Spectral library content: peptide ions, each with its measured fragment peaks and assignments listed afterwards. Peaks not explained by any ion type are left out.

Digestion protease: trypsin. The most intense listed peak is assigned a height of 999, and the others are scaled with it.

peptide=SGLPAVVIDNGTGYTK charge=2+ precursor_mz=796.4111
  968.469[999] = y9
  1166.605[570] = y11
  268.167[354] = int(GLP)
  1237.657[338] = y12
  626.317[286] = y6
  855.376[265] = y8
  169.099[249] = int(PA)
  367.229[219] = int(PAVV)
  740.359[197] = y7
  1050.504[163] = y10-NH3
  525.310[144] = b6
  426.240[143] = b5
  497.308[138] = a6
  596.375[137] = a7
  951.458[110] = y9-NH3
  468.250[108] = y4
  723.319[85] = y7-NH3
  624.372[85] = b7
  569.286[77] = y5
  408.229[72] = b5-H2O
  248.162[66] = y2
  507.291[50] = b6-H2O
  258.146[42] = b3
  269.174[34] = int(GLP) iso1
  230.143[21] = a3
  147.111[14] = y1
Match confidence: high

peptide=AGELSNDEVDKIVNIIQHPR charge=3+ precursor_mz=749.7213
  938.987[999] = y16²⁺
  877.504[501] = y7
  650.367[421] = y5
  976.576[287] = y8
  895.464[256] = y15²⁺
  258.114[222] = b3
  409.223[128] = y3
  371.188[122] = b4
  272.170[93] = y2
  1332.769[79] = y11
  300.152[52] = int(GEL)
  1060.032[51] = y18²⁺
  458.218[49] = b5
  343.189[44] = a4
  243.132[40] = int(EL)
  1051.558[35] = y18-NH3²⁺
  187.070[26] = int(GE)
  101.072[17] = a2
  215.132[14] = int(EL-CO)
  255.136[13] = y2-NH3
Match confidence: high